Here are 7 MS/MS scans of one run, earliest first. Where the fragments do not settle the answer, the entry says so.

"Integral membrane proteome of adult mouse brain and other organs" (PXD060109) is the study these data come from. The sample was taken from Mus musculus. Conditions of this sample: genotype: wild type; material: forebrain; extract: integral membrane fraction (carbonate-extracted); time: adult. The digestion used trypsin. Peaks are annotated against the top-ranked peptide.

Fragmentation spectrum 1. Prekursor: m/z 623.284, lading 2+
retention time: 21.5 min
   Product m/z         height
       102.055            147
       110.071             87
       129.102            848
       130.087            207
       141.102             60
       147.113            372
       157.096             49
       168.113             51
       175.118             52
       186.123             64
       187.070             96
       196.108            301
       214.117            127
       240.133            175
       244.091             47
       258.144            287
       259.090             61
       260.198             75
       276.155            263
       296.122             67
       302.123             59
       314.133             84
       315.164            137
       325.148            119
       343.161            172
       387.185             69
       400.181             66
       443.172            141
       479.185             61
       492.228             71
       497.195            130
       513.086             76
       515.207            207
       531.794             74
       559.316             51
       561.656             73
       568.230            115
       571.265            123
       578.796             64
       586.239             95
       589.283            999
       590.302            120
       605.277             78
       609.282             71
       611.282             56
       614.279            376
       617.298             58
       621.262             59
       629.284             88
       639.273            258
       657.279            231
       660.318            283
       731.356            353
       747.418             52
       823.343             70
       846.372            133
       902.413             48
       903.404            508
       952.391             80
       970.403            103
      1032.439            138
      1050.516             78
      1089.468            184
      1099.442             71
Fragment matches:
- 147.11: y1 +K
- 276.16: y2 +E
- 492.23: y4 +SE
- 589.28: y5 +P
- 660.32: y6 +A
- 731.36: y7 +A
- 846.37: y8 +D
- 903.40: y9 +G
- 1032.44: y10 +E
- 1089.47: y11 +G
- 157.10: b1 +[Formyl]-K
- 214.12: b2 +G
- 343.16: b3 +E
- 400.18: b4 +G
- 515.21: b5 +D
- 586.24: b6 +A
- 657.28: b7 +A
- 970.40: b10 +PSE
- 1099.44: b11 +E
- 130.09: y1-NH3
- 258.14: y2-H2O
- 387.19: y3-H2O
- 571.27: y5-H2O
- 196.11: b2-H2O
- 325.15: b3-H2O
- 497.20: b5-H2O
- 568.23: b6-H2O
- 639.27: b7-H2O
- 823.34: b9-H2O
- 952.39: b10-H2O
- 129.10: a1
- 186.12: a2
- 315.16: a3
- 629.28: a7
- 614.28: prec-H2O²⁺
- 187.07: internal-GE
- 240.13: internal-AAP
- 244.09: internal-GEG
- 259.09: internal-EE
- 296.12: internal-PSE-H2O
- 314.13: internal-PSE
- 443.17: internal-PSEE
- 102.06: imm(E)
Call: [Formyl]-KGEGDAAPSEEK
Conf.: good, 90%
Mods: formylation on the N-terminus
Elemental formula: C50H80N14O23
Matched intensity: 86%
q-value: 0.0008
Protein match: Neuromodulin (Gap43, P06837)
Measured neutral mass: 1244.553 Da

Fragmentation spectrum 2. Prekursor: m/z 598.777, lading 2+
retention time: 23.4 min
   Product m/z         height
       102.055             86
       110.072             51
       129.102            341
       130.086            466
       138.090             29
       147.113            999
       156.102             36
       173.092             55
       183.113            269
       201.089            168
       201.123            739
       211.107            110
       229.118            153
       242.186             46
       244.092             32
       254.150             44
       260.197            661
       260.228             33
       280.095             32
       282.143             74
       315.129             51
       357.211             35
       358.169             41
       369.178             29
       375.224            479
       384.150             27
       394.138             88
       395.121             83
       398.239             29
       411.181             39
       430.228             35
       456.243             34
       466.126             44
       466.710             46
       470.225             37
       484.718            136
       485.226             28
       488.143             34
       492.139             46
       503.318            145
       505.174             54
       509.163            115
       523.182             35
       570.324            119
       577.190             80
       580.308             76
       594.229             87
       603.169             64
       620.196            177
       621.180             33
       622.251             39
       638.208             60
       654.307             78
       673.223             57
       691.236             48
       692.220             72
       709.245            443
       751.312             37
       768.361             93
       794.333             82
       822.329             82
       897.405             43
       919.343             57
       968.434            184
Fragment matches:
- 147.11: y1 +K
- 260.20: y2 +I
- 375.22: y3 +D
- 503.32: y4 +K
- 654.31: y5 +C[Trioxidation]
- 768.36: y6 +N
- 897.41: y7 +E
- 968.43: y8 +A
- 484.72: y8²⁺
- 229.12: b2 +EV
- 822.33: b7
- 129.10: y1-H2O
- 130.09: y1-NH3
- 242.19: y2-H2O
- 357.21: y3-H2O
- 211.11: b2-H2O
- 282.14: b3-H2O
- 919.34: b8-H2O
- 102.06: a1
- 201.12: a2
- 794.33: a7
- 173.09: internal-AE-CO
- 201.09: internal-AE
- 244.09: internal-EN
- 280.10: internal-C[Trioxidation]K
- 315.13: internal-AEN
- 394.14: internal-NC[Trioxidation]K
- 395.12: internal-C[Trioxidation]KD
- 466.13: internal-AENC[Trioxidation]
- 509.16: internal-NC[Trioxidation]KD
- 523.18: internal-ENC[Trioxidation]K
Call: EVAENC[Trioxidation]KDIK
Conf.: good, 90%
Mods: trioxidation on C6
Elemental formula: C47H81N13O21S
Matched intensity: 71%
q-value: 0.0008
Protein match: Isocitrate dehydrogenase [NAD] subunit alpha, mitochondrial (Idh3a, Q9D6R2)
Measured neutral mass: 1195.539 Da

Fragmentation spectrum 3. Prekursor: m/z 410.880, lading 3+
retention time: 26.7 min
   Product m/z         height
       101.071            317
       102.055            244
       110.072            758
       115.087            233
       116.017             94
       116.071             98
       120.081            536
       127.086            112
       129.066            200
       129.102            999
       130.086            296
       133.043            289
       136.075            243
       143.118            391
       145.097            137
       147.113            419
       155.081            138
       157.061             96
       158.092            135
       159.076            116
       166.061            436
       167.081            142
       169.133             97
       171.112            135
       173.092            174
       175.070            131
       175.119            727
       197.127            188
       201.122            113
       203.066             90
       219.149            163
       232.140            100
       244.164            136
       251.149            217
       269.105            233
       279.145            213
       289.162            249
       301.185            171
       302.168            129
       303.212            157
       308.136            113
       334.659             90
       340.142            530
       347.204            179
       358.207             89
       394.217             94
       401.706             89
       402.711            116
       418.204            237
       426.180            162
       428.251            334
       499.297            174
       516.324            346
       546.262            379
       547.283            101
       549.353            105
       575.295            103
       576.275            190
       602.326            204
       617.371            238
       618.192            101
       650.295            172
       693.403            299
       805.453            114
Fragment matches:
- 147.11: y1 +K
- 303.21: y2 +R
- 516.32: y4 +NV
- 617.37: y5 +T
- 805.45: y7 +ST
- 166.06: b1 +[Formyl]-H
- 279.15: b2 +I
- 426.18: b3 +M[Oxidation]
- 129.10: y1-H2O
- 130.09: y1-NH3
- 499.30: y4-NH3
- 251.15: a2
- 110.07: imm(H)
Call: [Formyl]-HIM[Oxidation]STTNVRK
Conf.: good, 85%
Mods: formylation on the N-terminus and oxidation on M3
Elemental formula: C50H87N17O17S
Matched intensity: 31%
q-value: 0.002
Protein match: Vesicular glutamate transporter 1 (Slc17a7, Q3TXX4)
Measured neutral mass: 1229.618 Da

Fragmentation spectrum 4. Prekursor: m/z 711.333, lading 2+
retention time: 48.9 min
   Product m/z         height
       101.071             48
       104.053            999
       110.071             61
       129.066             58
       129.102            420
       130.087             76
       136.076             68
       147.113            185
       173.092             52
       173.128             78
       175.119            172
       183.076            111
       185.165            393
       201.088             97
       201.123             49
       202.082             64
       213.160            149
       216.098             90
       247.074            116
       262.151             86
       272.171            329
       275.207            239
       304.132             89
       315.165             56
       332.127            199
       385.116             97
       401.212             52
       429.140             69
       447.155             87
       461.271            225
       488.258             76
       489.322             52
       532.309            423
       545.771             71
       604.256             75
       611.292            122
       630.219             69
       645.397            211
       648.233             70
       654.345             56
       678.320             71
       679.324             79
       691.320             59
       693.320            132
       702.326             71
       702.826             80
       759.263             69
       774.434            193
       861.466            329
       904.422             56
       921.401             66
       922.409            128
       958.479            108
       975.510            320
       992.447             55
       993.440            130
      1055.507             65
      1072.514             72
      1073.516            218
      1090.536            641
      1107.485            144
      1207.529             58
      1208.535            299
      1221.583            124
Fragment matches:
- 147.11: y1 +K
- 275.21: y2 +K
- 461.27: y4 +GE
- 532.31: y5 +A
- 645.40: y6 +I
- 774.43: y7 +E
- 861.47: y8 +S
- 975.51: y9 +N
- 488.26: y9²⁺
- 1090.54: y10 +D
- 545.77: y10²⁺
- 1221.58: y11 +M
- 611.29: y11²⁺
- 201.09: b2 +[Formyl]-TA
- 332.13: b3 +M
- 447.16: b4 +D
- 648.23: b6 +NS
- 129.10: y1-H2O
- 130.09: y1-NH3
- 958.48: y9-NH3
- 1073.52: y10-NH3
- 183.08: b2-H2O
- 429.14: b4-H2O
- 630.22: b6-H2O
- 759.26: b7-H2O
- 173.09: a2
- 304.13: a3
- 702.33: prec-H2O²⁺
- 101.07: internal-AG-CO
- 129.07: internal-AG
- 202.08: internal-NS
- 247.07: internal-MD
- 315.17: internal-GEK
- 104.05: imm(M)
- 702.83: prec-H2O²⁺ iso1
Call: [Formyl]-TAMDNSEIAGEKK
Conf.: good, 85%
Mods: formylation on the N-terminus
Elemental formula: C57H96N16O24S
Matched intensity: 66%
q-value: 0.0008
Protein match: MICOS complex subunit Mic60 (Immt, Q8CAQ8)
Measured neutral mass: 1420.651 Da

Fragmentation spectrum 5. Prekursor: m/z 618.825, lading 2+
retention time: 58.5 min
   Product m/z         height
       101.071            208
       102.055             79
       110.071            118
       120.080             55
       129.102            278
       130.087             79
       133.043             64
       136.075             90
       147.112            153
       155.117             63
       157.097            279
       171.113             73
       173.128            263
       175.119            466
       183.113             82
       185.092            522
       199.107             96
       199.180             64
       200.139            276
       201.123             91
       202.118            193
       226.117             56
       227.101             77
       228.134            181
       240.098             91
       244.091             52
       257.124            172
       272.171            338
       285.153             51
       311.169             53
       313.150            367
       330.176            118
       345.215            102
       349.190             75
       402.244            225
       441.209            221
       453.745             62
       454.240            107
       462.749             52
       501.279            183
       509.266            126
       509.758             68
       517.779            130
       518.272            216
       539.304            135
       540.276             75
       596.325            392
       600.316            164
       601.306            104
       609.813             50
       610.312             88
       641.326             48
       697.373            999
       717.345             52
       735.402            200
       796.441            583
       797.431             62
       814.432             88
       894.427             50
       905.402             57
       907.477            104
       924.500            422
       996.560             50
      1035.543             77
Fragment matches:
- 175.12: y1 +R
- 402.24: y4 +GGL
- 539.30: y5 +H
- 596.33: y6 +G
- 697.37: y7 +T
- 349.19: y7²⁺
- 796.44: y8 +V
- 924.50: y9 +Q
- 462.75: y9²⁺
- 185.09: b2 +[Formyl]-GV
- 313.15: b3 +Q
- 441.21: b4 +Q
- 540.28: b5 +V
- 641.33: b6 +T
- 907.48: y9-NH3
- 453.75: y9-H2O²⁺
- 454.24: y9-NH3²⁺
- 517.78: y10-H2O²⁺
- 518.27: y10-NH3²⁺
- 157.10: a2
- 285.15: a3
- 609.81: prec-H2O²⁺
- 610.31: prec-NH3²⁺
- 171.11: internal-GL
- 173.13: internal-VT-CO
- 183.11: internal-VT-H2O
- 200.14: internal-VQ-CO
- 201.12: internal-VT
- 228.13: internal-VQ
- 257.12: internal-QQ
- 101.07: imm(Q)
- 110.07: imm(H)
Call: [Formyl]-GVQQVTGHGGLR
Conf.: good, 90%
Mods: formylation on the N-terminus
Elemental formula: C51H85N19O17
Matched intensity: 68%
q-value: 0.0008
Protein match: NADH dehydrogenase [ubiquinone] 1 alpha subcomplex subunit 12 (Ndufa12, Q7TMF3)
Measured neutral mass: 1235.635 Da

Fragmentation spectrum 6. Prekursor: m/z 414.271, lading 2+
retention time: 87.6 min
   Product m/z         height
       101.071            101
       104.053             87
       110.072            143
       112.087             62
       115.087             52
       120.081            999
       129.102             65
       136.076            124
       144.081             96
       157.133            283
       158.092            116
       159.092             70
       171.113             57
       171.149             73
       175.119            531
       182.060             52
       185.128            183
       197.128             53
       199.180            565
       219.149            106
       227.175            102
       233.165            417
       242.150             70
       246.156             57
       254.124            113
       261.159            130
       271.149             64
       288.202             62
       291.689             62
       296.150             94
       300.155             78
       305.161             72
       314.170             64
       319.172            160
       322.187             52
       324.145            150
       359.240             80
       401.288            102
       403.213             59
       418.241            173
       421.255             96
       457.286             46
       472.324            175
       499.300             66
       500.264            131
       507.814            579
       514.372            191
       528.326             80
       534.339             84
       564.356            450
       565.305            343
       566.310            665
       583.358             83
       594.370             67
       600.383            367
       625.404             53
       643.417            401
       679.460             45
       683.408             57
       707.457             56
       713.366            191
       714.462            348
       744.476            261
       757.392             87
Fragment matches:
- 175.12: y1 +R
- 288.20: y2 +L
- 401.29: y3 +L
- 514.37: y4 +L
- 643.42: y5 +E
- 714.46: y6 +A
- 185.13: b2 +LA
- 314.17: b3 +E
- 158.09: y1-NH3
- 625.40: y5-H2O
- 157.13: a2
- 112.09: imm(R-NH3)
Call: LAELLLR
Conf.: good, 90%
Mods: none
Elemental formula: C38H70N10O10
Matched intensity: 22%
Measured neutral mass: 826.527 Da

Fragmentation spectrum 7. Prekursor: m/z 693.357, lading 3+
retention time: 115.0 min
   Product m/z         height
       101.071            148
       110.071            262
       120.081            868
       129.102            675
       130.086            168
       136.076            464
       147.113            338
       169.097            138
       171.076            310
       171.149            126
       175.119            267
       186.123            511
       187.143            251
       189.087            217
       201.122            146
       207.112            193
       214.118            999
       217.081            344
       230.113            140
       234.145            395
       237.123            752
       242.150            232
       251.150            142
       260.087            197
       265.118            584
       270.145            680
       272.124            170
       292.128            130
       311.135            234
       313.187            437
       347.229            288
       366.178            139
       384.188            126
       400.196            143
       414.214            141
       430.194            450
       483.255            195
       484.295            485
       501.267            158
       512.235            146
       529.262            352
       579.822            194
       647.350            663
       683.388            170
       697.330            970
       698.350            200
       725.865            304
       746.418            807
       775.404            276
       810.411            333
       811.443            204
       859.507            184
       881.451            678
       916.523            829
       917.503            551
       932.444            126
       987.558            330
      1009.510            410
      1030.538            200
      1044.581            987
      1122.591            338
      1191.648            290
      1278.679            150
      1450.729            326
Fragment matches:
- 147.11: y1 +K
- 234.15: y2 +S
- 347.23: y3 +L
- 647.35: y5 +YH
- 746.42: y6 +V
- 859.51: y7 +I
- 916.52: y8 +G
- 987.56: y9 +A
- 1044.58: y10 +G
- 1191.65: y11 +F
- 1278.68: y12 +S
- 1450.73: y14 +GD
- 725.87: y14²⁺
- 775.40: y15²⁺ +V
- 217.08: b2 +[Formyl]-TS
- 430.19: b4 +VN
- 529.26: b5 +V
- 129.10: y1-H2O
- 130.09: y1-NH3
- 512.24: b5-NH3
- 189.09: a2
- 501.27: a5
- 186.12: internal-VN-CO
- 201.12: internal-LS
- 214.12: internal-VN
- 242.15: internal-AGI
- 251.15: internal-HL
- 260.09: internal-GDS
- 272.12: internal-VGD
- 292.13: internal-SFG
- 313.19: internal-VNV
- 400.20: internal-VYH
- 414.21: internal-YHL
- 110.07: imm(H)
- 120.08: imm(F)
- 136.08: imm(Y)
Call: [Formyl]-TSVNVVGDSFGAGIVYHLSK
Conf.: speculative, 30%
Other candidates: TS[Formyl]VNVVGDSFGAGIVYHLSK - speculative, 10%; T[Formyl]SVNVVGDSFGAGIVYHLSK - speculative, 5%
The doubt is over which residue is modified.
Measured neutral mass: 2077.049 Da